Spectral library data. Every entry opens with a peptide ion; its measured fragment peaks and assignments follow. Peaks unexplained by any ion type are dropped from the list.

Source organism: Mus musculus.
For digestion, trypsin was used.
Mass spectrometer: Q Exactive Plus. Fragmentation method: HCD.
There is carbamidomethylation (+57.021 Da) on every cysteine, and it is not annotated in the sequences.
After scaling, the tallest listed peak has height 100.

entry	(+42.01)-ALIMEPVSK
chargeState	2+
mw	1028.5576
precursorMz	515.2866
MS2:
72.08:16 imm(V)
84.04:11 imm(E-H2O)
84.08:5 imm(K-NH3)
86.10:100 imm(L/I)
102.06:7 imm(E)
104.05:1 imm(M)
129.10:7 y1-H2O+
130.09:5 y1-NH3+
147.11:8 y1+
159.11:1 int(VS-CO)
169.13:5 int(PV-CO)
187.11:1 int(VS)
197.13:2 int(PV)
199.18:11 int(LI-CO)
217.13:5 int(IM-CO)
227.14:16 b2+
227.17:3 int(LI)
234.14:8 y2+
245.13:4 int(IM)
261.09:2 int(ME)
284.16:2 int(PVS)
340.22:2 b3+
358.14:2 int(MEP)
412.26:2 y4-H2O+
430.27:29 y4+
541.30:6 y5-H2O+
559.31:4 y5+
690.35:19 y6+
803.43:9 y7+
ID confidence: secure

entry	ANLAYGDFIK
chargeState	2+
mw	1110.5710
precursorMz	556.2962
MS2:
84.08:17 imm(K-NH3)
86.10:100 imm(L/I)
120.08:41 imm(F)
129.10:19 y1-H2O+
130.09:9 y1-NH3+
136.08:31 imm(Y)
147.11:27 y1+
158.09:4 a2+
169.06:14 b2-NH3+
186.09:78 b2+
200.14:5 int(NL-CO)
228.13:4 int(NL)
235.11:5 int(AY)
260.20:10 y2+
299.17:20 b3+
320.12:13 int(GDF)
336.12:9 int(YGD)
353.18:4 b4-NH3+
407.26:4 y3+
483.19:4 int(YGDF)
579.31:14 y5+
742.38:38 y6+
813.41:30 y7+
926.49:12 y8+
ID confidence: probable

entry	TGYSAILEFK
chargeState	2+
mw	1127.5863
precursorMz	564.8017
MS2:
84.04:19 imm(E-H2O)
84.08:15 imm(K-NH3)
86.10:100 imm(L/I)
102.06:6 imm(E)
120.08:22 imm(F)
129.10:21 y1-H2O+
130.09:7 y1-NH3+
131.08:2 a2+
136.08:47 imm(Y)
147.11:14 y1+
157.13:20 int(AI-CO)
159.08:7 b2+
185.13:7 int(AI)
294.18:6 y2+
405.21:2 y3-H2O+
423.22:7 y3+
536.31:2 y4+
720.42:2 y6+
807.46:11 y7+
ID confidence: secure